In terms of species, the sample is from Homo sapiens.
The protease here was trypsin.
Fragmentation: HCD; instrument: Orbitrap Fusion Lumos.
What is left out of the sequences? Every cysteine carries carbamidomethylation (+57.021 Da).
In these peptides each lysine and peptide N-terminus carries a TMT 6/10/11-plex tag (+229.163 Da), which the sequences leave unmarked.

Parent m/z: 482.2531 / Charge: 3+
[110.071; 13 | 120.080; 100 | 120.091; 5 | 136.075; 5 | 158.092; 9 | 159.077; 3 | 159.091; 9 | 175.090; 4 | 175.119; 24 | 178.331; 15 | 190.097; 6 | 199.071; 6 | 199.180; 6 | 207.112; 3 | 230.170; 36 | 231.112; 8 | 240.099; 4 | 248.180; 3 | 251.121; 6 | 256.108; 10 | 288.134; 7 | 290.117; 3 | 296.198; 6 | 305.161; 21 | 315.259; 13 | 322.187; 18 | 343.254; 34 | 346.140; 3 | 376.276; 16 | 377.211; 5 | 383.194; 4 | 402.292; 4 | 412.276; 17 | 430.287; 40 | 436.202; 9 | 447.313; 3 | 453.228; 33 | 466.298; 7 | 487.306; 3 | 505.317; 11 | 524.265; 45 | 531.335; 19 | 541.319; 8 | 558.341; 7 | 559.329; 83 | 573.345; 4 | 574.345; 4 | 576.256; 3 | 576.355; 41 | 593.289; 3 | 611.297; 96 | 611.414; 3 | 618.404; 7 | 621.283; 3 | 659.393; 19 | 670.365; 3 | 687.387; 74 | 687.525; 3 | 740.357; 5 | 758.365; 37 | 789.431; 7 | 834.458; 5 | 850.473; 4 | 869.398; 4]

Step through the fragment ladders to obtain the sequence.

Precursor m/z 482.2531, charge 3+, neutral mass 1443.737 Da.

y ions in order from the C-terminus, measured from water plus a proton (19.018):
y1 175.119: +156.101 = R
y2 322.187: +147.068 = F
y3 453.228: +131.041 = M
y4 524.265: +71.037 = A
y5 611.297: +87.032 = S
y6 758.365: +147.068 = F
Taking the last y ion from MH+ leaves 686.38 = an open gap

b fragments, read from the N-terminus, starting with one proton (1.007):
b1 343.254: +342.247 = L/I with the terminal +229.16
b2 430.287: +87.033 = S
b3 559.329: +129.042 = E
b4 687.387: +128.058 = Q
b5 834.458: +147.071 = F

The spectrum is assigned to ISEQFSAMFR, calculated mass 1443.738 Da. The steps do not tell L from I, so the letters chosen there are not shown by the ladders.

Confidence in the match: confident
Marked peaks:
175.119 y1
322.187 y2
453.228 y3
524.265 y4
611.297 y5
758.365 y6
343.254 b1
430.287 b2
559.329 b3
687.387 b4
834.458 b5
158.092 y1-NH3
305.161 y2-NH3
436.202 y3-NH3
593.289 y5-H2O
740.357 y6-H2O
869.398 y7-NH3
412.276 b2-H2O
541.319 b3-H2O
670.365 b4-NH3
315.259 a1
402.292 a2
531.335 a3
659.393 a4
159.077 internal SA
290.117 internal SAM
120.080 imm F
230.170 tag ion